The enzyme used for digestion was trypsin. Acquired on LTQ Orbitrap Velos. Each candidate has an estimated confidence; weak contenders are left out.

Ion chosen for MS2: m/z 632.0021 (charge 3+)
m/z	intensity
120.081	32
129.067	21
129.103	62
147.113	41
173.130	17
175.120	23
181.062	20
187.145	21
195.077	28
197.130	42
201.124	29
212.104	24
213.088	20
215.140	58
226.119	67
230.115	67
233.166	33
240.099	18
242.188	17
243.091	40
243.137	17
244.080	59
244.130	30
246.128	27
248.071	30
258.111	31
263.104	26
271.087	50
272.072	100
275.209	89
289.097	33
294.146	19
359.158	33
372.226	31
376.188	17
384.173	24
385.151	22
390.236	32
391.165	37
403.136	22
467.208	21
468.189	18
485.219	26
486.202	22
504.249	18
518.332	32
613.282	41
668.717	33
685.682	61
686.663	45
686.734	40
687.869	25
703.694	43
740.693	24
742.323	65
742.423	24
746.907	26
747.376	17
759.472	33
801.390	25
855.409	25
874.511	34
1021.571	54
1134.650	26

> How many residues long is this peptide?
It has 15 residues.

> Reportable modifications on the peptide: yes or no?
Yes, it has carbamidomethylation on C2.

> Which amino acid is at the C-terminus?
Lysine, i.e. K.

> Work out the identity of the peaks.
147.113  y1+
275.209  y2+
390.236  y3+
518.332  y4+
759.472  y6+
874.511  y7+
1021.571  y8+
1134.650  y9+
746.907  y12++
289.097  b2+
129.103  y1-H2O+
372.226  y3-H2O+
687.869  y11-NH3++
271.087  b2-H2O+
272.072  b2-NH3+
384.173  b3-H2O+
385.151  b3-NH3+
485.219  b4-H2O+
486.202  b4-NH3+
613.282  b5-H2O+
742.323  b6-H2O+
855.409  b7-H2O+
801.390  b13-H2O++
187.145  int. LT-CO
197.130  int. LT-H2O
212.104  int. TQ-H2O
215.140  int. LT
230.115  int. TQ
240.099  int. QE-H2O
242.188  int. LK
243.137  int. EL
244.130  int. KD
258.111  int. QE
263.104  int. FD
359.158  int. TQE
376.188  int. LFD
391.165  int. FDQ
504.249  int. LFDQ
120.081  immonium F

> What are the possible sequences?
- QC(+57.02)LTQELFDQLKDKK, probability 99%

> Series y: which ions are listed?
y1, y2, y3, y4, y6, y7, y8, y9 and y12.

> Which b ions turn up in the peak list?
b2.

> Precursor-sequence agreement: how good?
Theoretical m/z 631.9961; mass error +9.4 ppm.

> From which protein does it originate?
Arginine kinase (MGAL_10B039074, A0A8B6G3L2), residues 45 to 59.